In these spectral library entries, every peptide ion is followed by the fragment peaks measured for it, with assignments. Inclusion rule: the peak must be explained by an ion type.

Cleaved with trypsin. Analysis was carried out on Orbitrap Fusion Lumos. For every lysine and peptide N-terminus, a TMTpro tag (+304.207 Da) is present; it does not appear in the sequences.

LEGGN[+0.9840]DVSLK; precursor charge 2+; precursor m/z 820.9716
305.214(290) = intact tag,
390.304(245) = a1+,
418.299(652) = b1+,
451.320(797) = y1+,
519.345(60) = a2+,
547.341(518) = b2+,
564.404(353) = y2+,
604.362(104) = b3+,
651.436(697) = y3+,
661.384(98) = b4+,
750.504(600) = y4+,
776.411(470) = b5+,
811.966(265) = p-H2O++,
847.520(34) = y5-H2O+,
865.531(418) = y5+,
891.437(999) = b6+,
962.512(78) = a7+,
980.562(82) = y6+,
990.506(511) = b7+,
1037.580(100) = y7+,
1049.549(52) = a8+,
1059.528(161) = b8-H2O+,
1077.538(438) = b8+,
1094.602(449) = y8+,
1162.629(88) = a9+,
1172.613(172) = b9-H2O+,
1190.622(321) = b9+,
1205.633(101) = y9-H2O+,
1223.644(368) = y9+
Confidence in the match: near certain

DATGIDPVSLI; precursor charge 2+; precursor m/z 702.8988
245.185(35) = y2+,
266.149(260) = internal-PVS-H2O,
284.159(97) = internal-PVS,
305.214(63) = intact tag,
420.241(92) = b1+,
592.324(118) = b3+,
649.347(317) = b4+,
734.436(106) = a5+,
762.429(237) = b5+,
859.446(57) = b6-H2O+,
877.456(999) = b6+,
974.512(26) = b7+,
1142.600(97) = b9-H2O+
Confidence in the match: near certain

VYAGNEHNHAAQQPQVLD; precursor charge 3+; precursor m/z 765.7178
198.123(53) = internal-QP-CO,
213.160(29) = internal-VL,
226.118(359) = internal-QP,
247.129(92) = y2+,
325.187(164) = internal-PQV,
404.283(87) = b1+,
438.271(48) = internal-PQVL,
538.274(106) = b7++,
595.298(142) = b8++,
602.292(44) = y11-NH3++,
663.829(288) = b9++,
699.346(403) = b10++,
734.865(739) = b11++,
798.893(635) = b12++,
854.415(125) = b13-NH3++,
862.923(999) = b13++,
938.490(78) = b6+,
975.481(86) = b15++,
1075.551(38) = b7+,
1189.596(64) = b8+
Confidence in the match: near certain

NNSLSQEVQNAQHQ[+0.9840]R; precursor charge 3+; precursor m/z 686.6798
110.071(275) = imm(H),
258.108(116) = internal-QE,
304.161(142) = y2+,
345.140(148) = internal-SQE,
419.257(263) = b1+,
433.199(103) = y7-NH3++,
441.219(188) = y3+,
533.298(485) = b2+,
602.322(232) = b3-H2O+,
620.332(999) = b3+,
640.317(238) = y5+,
705.422(153) = a4+,
733.415(615) = b4+,
737.333(143) = y6-NH3+,
754.359(451) = y6+,
802.436(262) = b5-H2O+,
820.450(464) = b5+,
865.385(255) = y7-NH3+,
882.415(731) = y7+,
981.488(569) = y8+,
1077.549(232) = b7+,
1110.531(244) = y9+,
1325.619(225) = y11+
Confidence in the match: near certain